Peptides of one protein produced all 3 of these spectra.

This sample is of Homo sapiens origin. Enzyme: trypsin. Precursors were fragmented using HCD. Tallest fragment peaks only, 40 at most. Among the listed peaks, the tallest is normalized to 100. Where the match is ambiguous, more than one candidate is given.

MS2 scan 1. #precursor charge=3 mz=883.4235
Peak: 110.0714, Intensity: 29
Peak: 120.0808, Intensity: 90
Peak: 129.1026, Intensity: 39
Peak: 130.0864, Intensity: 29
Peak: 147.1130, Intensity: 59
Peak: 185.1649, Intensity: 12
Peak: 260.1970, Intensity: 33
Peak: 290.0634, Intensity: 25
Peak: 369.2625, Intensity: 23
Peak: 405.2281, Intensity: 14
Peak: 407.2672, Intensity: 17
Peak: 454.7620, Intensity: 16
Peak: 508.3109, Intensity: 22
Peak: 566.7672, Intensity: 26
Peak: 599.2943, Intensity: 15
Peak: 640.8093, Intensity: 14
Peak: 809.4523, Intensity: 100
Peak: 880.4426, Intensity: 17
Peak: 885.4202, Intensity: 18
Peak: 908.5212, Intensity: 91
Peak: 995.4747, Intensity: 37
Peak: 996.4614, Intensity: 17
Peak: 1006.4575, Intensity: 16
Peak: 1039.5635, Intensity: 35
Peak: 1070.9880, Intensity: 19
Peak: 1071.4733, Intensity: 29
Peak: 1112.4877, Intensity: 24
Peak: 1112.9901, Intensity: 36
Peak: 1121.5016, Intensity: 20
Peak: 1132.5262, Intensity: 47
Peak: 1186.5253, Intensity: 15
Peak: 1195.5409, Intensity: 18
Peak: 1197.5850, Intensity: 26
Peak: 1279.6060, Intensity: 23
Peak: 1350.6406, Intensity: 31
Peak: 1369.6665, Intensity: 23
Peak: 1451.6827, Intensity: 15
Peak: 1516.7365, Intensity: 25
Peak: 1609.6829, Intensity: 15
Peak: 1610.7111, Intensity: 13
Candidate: LVRPEVDVM[+15.9949]C[+57.0215]T[-18.0106]AFHDNEETFLK
Probability: 0.90
Alternative assignments: n/a
Peak labels:
809.45: b7
908.52: b8
120.08: F immonium
147.11: y1
1132.53: y9
129.10: y1-H2O
995.47: y8
1112.99: b19-NH3++
260.20: y2
1350.64: y11
110.07: H immonium
130.09: y1-NH3
1197.59: b10-H2O
566.77: y9++
1516.74: b13
1112.49: b19-H2O++
369.26: b3
1369.67: b12
1279.61: y10
508.31: y4
1121.50: b19++
1070.99: b18++
880.44: y7
407.27: y3
1006.46: b17++
454.76: b8++
599.29: b10-H2O++
1186.53: b20-NH3++
640.81: b11-H2O++
405.23: b7++
185.16: a2

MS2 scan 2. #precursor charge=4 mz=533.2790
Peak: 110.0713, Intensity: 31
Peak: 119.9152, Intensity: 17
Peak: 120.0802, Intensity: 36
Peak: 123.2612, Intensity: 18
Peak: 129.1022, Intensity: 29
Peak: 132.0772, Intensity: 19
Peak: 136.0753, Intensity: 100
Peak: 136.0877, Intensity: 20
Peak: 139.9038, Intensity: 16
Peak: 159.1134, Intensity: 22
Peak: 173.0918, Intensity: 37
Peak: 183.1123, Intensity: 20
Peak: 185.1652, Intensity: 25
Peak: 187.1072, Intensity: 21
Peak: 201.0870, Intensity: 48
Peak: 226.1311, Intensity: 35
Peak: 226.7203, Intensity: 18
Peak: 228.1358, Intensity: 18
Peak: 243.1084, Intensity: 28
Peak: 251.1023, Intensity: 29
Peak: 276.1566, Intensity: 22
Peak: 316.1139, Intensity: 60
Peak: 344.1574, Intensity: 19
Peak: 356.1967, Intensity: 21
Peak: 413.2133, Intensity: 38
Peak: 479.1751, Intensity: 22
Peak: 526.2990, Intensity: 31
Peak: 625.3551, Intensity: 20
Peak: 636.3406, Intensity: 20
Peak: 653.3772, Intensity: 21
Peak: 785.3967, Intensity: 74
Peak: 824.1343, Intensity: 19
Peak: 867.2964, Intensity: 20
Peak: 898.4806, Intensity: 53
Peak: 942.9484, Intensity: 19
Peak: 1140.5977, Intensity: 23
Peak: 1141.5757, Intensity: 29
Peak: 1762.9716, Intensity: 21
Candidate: AEDYLSVVLNQLC[+57.0215]VLHEK
Probability: 0.99
Alternative assignments: n/a
Peak labels:
136.08: Y immonium
785.40: y6
316.11: b3
898.48: y7
201.09: b2
413.21: y3
173.09: a2
110.07: H immonium
526.30: y4
129.10: y1-H2O
243.11: internal NQ
276.16: y2
159.11: internal SV-CO
479.18: b4
187.11: internal SV
228.14: internal LN

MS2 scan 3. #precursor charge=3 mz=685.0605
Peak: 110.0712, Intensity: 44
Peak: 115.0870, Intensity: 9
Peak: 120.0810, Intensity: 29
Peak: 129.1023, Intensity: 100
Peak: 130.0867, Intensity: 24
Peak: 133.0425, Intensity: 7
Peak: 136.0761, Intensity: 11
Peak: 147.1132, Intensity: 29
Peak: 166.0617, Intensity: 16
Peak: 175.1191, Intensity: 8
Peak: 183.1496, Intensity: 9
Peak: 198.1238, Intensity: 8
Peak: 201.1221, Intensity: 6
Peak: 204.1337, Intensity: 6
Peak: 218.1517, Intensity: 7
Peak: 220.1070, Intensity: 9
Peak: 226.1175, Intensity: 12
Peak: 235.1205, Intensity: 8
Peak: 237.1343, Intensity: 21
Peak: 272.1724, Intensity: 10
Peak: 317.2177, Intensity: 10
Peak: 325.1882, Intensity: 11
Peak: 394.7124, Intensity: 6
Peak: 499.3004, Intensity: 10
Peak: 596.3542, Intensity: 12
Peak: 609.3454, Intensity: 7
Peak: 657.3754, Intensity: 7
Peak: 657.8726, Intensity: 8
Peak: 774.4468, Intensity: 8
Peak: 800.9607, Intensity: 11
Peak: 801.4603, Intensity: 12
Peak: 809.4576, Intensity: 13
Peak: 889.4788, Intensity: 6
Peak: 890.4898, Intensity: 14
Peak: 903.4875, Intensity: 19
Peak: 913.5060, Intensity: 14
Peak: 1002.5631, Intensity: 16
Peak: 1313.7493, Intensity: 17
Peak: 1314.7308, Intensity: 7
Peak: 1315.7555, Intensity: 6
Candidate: KVPQVSTPTLVEVSRN[+0.9840]LGK
Probability: 0.95
Alternative assignments: n/a
Peak labels:
129.10: y1-H2O
147.11: y1
130.09: y1-NH3
903.49: y8
1313.75: y12
1002.56: y9
913.51: y17++
801.46: y15++ iso1
325.19: internal VPQ
800.96: y15++
317.22: y3
774.45: y7
657.87: y12++ iso1
657.38: y12++
204.13: y2

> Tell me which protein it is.
Albumin (ALB, P02768).

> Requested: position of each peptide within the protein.
LVRPEVDVMCTAFHDNEETFLK (139-160), KVPQVSTPTLVEVSRNLGK (438-456), AEDYLSVVLNQLCVLHEK (473-490).

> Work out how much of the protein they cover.
Coverage = 59/609 residues = 10%.